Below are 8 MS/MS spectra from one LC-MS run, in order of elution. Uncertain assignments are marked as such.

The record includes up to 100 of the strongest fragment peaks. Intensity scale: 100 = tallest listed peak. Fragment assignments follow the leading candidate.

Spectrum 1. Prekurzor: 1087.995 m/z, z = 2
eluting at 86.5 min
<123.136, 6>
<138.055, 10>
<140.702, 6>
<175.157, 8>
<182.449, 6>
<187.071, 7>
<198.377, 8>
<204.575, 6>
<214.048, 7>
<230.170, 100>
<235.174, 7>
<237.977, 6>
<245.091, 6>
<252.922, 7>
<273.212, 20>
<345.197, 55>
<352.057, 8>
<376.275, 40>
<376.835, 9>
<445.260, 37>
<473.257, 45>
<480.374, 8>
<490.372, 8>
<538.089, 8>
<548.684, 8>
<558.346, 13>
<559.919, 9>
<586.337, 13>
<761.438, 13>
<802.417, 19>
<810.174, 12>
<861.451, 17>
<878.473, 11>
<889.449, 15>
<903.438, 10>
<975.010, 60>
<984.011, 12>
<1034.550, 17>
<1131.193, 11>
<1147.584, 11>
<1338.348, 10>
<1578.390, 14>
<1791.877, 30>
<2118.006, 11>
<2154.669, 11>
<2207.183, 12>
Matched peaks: y1 = 376.275, b1 = 345.197, b2 = 473.257, b3 = 586.337, b5 = 802.417, b6 = 889.449, a2 = 445.260, a3 = 558.346, a6 = 861.451, intact tag = 230.170
Call: (tmt)-DQLSESM(ox)SFSS(ph)QM(ox)K(tmt)
ID confidence: 0.45
Other contenders: (tmt)-DQLSESM(ox)S(ph)FSSQM(ox)K(tmt), probability 0.25; (tmt)-DQLSESM(ox)SFS(ph)SQM(ox)K(tmt), probability 0.20
The doubt is over which residue is modified.

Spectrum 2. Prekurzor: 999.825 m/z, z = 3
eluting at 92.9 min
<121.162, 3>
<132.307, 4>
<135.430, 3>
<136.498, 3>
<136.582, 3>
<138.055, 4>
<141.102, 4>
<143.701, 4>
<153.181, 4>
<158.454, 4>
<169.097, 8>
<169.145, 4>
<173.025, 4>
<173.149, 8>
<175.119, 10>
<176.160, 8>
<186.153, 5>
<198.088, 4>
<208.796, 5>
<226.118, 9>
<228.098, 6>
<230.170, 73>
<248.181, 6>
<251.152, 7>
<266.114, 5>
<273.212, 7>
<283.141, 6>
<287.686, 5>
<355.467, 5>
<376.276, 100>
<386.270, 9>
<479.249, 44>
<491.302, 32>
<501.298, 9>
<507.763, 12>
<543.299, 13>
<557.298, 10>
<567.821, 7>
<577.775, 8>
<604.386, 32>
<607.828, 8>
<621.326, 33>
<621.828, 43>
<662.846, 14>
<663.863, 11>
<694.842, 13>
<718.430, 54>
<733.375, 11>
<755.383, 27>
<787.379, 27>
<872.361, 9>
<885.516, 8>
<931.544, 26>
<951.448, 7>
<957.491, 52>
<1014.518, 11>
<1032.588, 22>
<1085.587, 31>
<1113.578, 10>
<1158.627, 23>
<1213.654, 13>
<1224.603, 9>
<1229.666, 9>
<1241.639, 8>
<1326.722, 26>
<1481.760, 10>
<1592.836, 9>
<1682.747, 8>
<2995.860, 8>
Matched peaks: y1 = 376.276, y2 = 491.302, y3 = 604.386, y4 = 718.430, y7 = 931.544, y8 = 1032.588, b1 = 386.270, b2 = 501.298, b2++ = 251.152, b8 = 957.491, b8++ = 479.249, b9 = 1014.518, b9++ = 507.763, b10 = 1113.578, b10++ = 557.298, b11 = 1241.639, b11++ = 621.326, b12++ = 694.842, b14++ = 787.379, y10-H3PO4 = 1158.627, y11-H3PO4 = 1229.666, y12-H3PO4 = 1326.722, y12-H3PO4++ = 663.863, b11-NH3 = 1224.603, a10 = 1085.587, a11 = 1213.654, PA-CO internal = 141.102, PA internal = 169.097, PAG internal = 226.118, ANP internal = 283.141, intact tag = 230.170, b11++ 13C = 621.828
Call: (tmt)-RDVAGGGDGVQM(ox)ANPAGS(ph)TGGVNLDK(tmt)
ID confidence: 0.98
Explained intensity: 75%
Bond coverage: 14 of 25
Taxon: Arabidopsis thaliana
Residues whose order the peaks leave open: V3-D8, A13-N14, P15-S18, G20-V22

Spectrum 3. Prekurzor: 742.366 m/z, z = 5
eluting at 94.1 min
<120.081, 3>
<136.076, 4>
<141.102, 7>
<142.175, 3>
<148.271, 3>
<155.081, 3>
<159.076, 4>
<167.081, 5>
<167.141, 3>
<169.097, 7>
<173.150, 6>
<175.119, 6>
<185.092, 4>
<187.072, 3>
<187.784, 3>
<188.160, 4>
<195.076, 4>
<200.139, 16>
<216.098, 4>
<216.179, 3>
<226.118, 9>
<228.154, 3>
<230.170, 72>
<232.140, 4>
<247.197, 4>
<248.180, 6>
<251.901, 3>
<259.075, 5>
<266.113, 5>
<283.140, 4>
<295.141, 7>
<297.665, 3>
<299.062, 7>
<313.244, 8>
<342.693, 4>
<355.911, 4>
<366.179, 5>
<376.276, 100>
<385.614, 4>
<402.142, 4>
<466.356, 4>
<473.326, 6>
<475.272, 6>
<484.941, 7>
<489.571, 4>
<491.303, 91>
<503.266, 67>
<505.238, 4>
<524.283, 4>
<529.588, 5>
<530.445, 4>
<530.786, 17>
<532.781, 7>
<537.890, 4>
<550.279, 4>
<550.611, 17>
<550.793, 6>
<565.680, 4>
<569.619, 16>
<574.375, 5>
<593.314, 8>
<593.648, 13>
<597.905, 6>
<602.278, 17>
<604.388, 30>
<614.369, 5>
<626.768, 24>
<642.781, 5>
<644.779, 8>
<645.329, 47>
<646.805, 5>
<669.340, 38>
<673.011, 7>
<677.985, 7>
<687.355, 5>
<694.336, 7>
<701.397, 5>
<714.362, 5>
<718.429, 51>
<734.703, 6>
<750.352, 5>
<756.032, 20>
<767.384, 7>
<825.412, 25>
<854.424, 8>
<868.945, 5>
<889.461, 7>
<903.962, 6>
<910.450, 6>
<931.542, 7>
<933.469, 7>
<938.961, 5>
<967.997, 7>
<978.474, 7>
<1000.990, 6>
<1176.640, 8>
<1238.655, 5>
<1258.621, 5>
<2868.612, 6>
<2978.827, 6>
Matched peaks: y1 = 376.276, y2 = 491.303, y3 = 604.388, y4 = 718.429, y7 = 931.542, y10 = 1176.640, b3 = 503.266, b16+++ = 602.278, b18+++ = 677.985, y4-NH3 = 701.397, b5-H3PO4 = 669.340, b15-H3PO4++ = 825.412, a3 = 475.272, PA-CO internal = 141.102, TG internal = 159.076, PA internal = 169.097, GE internal = 187.072, AGS internal = 216.098, PAG internal = 226.118, ANP internal = 283.140, intact tag = 230.170
Call: (tmt)-SGEPS(ph)PRRDVAGGGDGVQM(ox)ANPAGSTGGVNLDK(tmt)
ID confidence: 0.85
Explained intensity: 51%
Bond coverage: 9 of 32
Taxon: Arabidopsis thaliana
Residues whose order the peaks leave open: S1-E3, P4-G16, V17-Q18, M19-A23, G24-T26, G27-V29

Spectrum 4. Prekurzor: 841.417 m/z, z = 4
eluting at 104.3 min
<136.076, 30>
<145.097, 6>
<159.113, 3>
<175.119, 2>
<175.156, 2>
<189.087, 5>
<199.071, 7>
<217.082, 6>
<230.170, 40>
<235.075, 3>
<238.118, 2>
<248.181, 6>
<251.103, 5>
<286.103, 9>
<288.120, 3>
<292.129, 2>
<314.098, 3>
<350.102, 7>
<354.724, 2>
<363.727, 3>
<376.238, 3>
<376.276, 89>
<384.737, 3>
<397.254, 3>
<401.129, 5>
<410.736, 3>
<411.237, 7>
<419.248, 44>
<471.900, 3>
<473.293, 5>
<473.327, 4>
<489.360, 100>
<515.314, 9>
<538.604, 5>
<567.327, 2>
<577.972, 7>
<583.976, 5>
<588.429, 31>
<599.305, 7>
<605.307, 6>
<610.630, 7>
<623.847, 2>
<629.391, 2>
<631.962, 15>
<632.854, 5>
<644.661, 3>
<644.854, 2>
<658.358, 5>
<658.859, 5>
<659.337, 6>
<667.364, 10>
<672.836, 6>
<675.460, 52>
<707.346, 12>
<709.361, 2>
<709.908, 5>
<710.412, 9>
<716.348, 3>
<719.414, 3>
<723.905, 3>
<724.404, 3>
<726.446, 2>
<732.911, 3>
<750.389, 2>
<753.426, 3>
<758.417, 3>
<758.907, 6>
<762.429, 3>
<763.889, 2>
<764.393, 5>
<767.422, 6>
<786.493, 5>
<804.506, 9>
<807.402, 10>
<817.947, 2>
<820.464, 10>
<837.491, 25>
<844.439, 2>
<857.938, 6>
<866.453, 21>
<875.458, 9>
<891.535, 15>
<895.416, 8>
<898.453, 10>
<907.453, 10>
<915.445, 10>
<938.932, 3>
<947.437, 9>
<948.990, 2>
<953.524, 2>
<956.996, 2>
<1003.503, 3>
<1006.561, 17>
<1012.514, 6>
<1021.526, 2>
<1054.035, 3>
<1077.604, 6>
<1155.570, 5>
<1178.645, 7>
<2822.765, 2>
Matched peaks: y1 = 376.276, y2 = 489.360, y3 = 588.429, y4 = 675.460, y5 = 804.506, y6 = 891.535, y7 = 1006.561, y8 = 1077.604, y9 = 1178.645, b2 = 515.314, b4++ = 384.737, b9++ = 672.836, b10++ = 716.348, b14++ = 947.437, b14+++ = 631.962, y5-H2O = 786.493, y10-H2O++ = 644.854, b5-H3PO4 = 837.491, b5-H3PO4++ = 419.248, b9-H3PO4++ = 623.847, b10-H3PO4++ = 667.364, b10-H2O++ = 707.346, b11-H3PO4++ = 723.905, b11-H2O++ = 763.889, b12-H3PO4++ = 767.422, b12-H2O++ = 807.402, b14-H3PO4++ = 898.453, b14-NH3++ = 938.932, SE-CO internal = 189.087, SE-H2O internal = 199.071, SE internal = 217.082, SM(ox) internal = 235.075, TAD internal = 288.120, YQ internal = 292.129, SM(ox)D internal = 350.102, immonium Y = 136.076, intact tag = 230.170, b11-H3PO4++ 13C = 724.404
Call: (tmt)-ERPRS(ph)PPTNSLSM(ox)DYQTADSESVLK(tmt)
ID confidence: 0.99
Explained intensity: 67%
Bond coverage: 14 of 24
Residues whose order the peaks leave open: E1-R2, P3-R4, S5-N9, L11-D14, Y15-Q16

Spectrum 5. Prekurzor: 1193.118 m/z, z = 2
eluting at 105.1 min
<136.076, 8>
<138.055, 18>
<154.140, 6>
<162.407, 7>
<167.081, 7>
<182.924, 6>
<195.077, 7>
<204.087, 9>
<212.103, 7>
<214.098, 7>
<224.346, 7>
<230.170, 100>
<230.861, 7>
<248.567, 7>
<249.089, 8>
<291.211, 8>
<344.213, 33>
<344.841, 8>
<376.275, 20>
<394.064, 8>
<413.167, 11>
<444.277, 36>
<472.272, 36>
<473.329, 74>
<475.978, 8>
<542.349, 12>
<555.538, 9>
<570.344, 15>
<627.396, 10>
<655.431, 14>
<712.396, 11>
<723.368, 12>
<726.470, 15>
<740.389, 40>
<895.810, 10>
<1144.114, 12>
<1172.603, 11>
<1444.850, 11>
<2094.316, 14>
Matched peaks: y1 = 376.275, y2 = 473.329, b1 = 344.213, b2 = 472.272, b5 = 740.389, y3-H3PO4 = 542.349, y4-H3PO4 = 655.431, y5-H3PO4 = 726.470, b5-NH3 = 723.368, a2 = 444.277, a5 = 712.396, NP internal = 212.103, PDAE internal = 413.167, intact tag = 230.170
Call: (tmt)-NQPGNPNPDAEVVALS(ph)PK(tmt)
ID confidence: 0.90
Explained intensity: 65%
Bond coverage: 5 of 17
Residues whose order the peaks leave open: P3-N5, P6-S16

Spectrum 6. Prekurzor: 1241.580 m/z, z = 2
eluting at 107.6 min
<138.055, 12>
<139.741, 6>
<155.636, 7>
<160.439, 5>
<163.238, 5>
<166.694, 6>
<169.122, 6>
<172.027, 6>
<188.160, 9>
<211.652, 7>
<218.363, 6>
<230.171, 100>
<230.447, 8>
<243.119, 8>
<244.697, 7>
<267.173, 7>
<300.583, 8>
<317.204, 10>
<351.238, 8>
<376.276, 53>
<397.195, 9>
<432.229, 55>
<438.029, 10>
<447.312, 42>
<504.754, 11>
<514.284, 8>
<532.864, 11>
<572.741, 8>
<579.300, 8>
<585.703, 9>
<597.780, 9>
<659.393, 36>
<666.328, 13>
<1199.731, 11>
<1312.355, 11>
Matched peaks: y1 = 376.276, y2 = 447.312, y4 = 659.393, b1 = 317.204, b2 = 432.229, b3 = 579.300, b4 = 666.328, intact tag = 230.171
Call: (tmt)-SDFSPESGIADYSAS(ph)PDAK(tmt)
ID confidence: 0.40
Other contenders: (tmt)-SDFSPES(ph)GIADYSASPDAK(tmt), probability 0.25; (tmt)-SDFSPESGIADY(ph)SASPDAK(tmt), probability 0.10; (tmt)-SDFSPESGIADYS(ph)ASPDAK(tmt), probability 0.10
The doubt is over which residue is modified.

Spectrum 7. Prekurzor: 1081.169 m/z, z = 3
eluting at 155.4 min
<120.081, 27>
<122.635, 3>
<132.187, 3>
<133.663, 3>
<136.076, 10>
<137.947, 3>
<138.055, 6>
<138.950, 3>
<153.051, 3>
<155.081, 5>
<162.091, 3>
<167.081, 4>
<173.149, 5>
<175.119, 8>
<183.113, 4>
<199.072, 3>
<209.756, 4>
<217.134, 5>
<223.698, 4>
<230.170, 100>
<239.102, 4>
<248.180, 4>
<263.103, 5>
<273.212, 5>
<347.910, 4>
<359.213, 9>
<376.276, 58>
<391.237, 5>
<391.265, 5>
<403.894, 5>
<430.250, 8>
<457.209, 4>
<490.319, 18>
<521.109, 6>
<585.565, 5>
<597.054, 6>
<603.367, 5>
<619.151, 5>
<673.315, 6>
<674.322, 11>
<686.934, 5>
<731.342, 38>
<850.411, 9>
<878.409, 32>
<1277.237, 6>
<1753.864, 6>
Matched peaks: y1 = 376.276, y2 = 490.319, b1 = 359.213, b2 = 430.250, b4 = 674.322, b5 = 731.342, b6 = 878.409, a6 = 850.411, FD internal = 263.103, immonium F = 120.081, intact tag = 230.170
Call: (tmt)-EAEDGFLSNVSEDTDEM(ox)FDDLFNK(tmt)
ID confidence: 0.90
Explained intensity: 66%
Bond coverage: 7 of 23
Residues whose order the peaks leave open: E3-D4, L7-F22

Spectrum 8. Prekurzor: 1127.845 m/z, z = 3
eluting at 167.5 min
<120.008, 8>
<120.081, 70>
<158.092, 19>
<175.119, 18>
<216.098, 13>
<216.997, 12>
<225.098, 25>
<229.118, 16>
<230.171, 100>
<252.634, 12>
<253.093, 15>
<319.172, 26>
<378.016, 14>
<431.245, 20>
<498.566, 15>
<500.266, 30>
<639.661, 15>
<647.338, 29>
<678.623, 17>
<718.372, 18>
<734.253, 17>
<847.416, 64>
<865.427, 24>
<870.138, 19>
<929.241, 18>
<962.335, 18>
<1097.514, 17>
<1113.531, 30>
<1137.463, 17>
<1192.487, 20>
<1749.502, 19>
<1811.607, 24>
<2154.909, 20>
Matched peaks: y1 = 175.119, y3 = 319.172, y10 = 1113.531, b2 = 431.245, y1-NH3 = 158.092, y4-NH3++ = 216.098, b3-H3PO4 = 500.266, b4-H3PO4 = 647.338, b5-H3PO4 = 718.372, b6-H3PO4 = 847.416, SH internal = 225.098, EV internal = 229.118, HD internal = 253.093, immonium F = 120.081, intact tag = 230.171
Call: (tmt)-SNS(ph)FAEVESQISHDDEALFGNLFSEGSR
ID confidence: 0.85
Explained intensity: 62%
Bond coverage: 4 of 27
Residues whose order the peaks leave open: S1-N2, S3-L18, F19-E25, G26-S27

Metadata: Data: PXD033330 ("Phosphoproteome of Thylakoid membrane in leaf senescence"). This sample is of Arabidopsis thaliana origin. The study asks how the thylakoid kinase STN7 affects leaf senescence in Arabidopsis. Thylakoid membrane proteomes and phosphoproteomes from wild type and stn7 mutant leaves across senescence were compared using 6-plex TMT labelling, with all conditions mixed in each run. The sample: material: leaf thylakoid membrane; extract: phosphopeptides (Fe3+-NTA IMAC enrichment); fraction: 03. Protein digestion was performed with trypsin. For these measurements the instrument was Q Exactive.